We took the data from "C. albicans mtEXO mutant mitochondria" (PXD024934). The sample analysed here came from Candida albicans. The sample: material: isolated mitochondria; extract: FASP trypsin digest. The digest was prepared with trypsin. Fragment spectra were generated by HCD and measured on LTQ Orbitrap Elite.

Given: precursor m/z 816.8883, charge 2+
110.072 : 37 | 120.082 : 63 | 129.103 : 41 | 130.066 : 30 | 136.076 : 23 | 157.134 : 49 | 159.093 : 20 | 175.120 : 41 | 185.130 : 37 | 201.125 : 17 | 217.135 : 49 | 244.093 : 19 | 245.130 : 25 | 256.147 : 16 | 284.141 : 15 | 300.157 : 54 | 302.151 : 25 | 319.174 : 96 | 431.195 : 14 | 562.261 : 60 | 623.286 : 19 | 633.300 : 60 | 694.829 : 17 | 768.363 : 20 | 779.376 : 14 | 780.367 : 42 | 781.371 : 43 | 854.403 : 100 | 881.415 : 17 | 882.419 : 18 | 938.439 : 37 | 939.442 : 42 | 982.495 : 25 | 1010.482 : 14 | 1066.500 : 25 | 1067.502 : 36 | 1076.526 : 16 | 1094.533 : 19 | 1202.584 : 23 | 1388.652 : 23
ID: PFGEGYKPQC[+57.0215]FFR
Reliability: 99%
PTMs: carbamidomethylation on C10
Molecular formula: C77H105N19O19S
Calculated monoisotopic mass: 1631.7555 Da
Precursor error: +4.0 ppm
Cleavages seen: 7 of 12
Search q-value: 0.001
From protein: Elongation factor Tu (TUF1, Q5ABC3)
Protein's organism: Candida albicans
Measured neutral mass: 1631.762 Da
Residues the ladder does not order: G5-Y6, P8-F12
Peak assignments: 175.120 is y1, 854.403 is y6, 982.495 is y7, 1202.584 is y9, 1388.652 is y11, 694.829 is y11 2+, 768.363 is y12 2+, 245.130 is b2, 302.151 is b3, 431.195 is b4, 779.376 is b7, 284.141 is b3-H2O, 217.135 is a2, 244.093 is int GEG, 120.082 is imm. F, 136.076 is imm. Y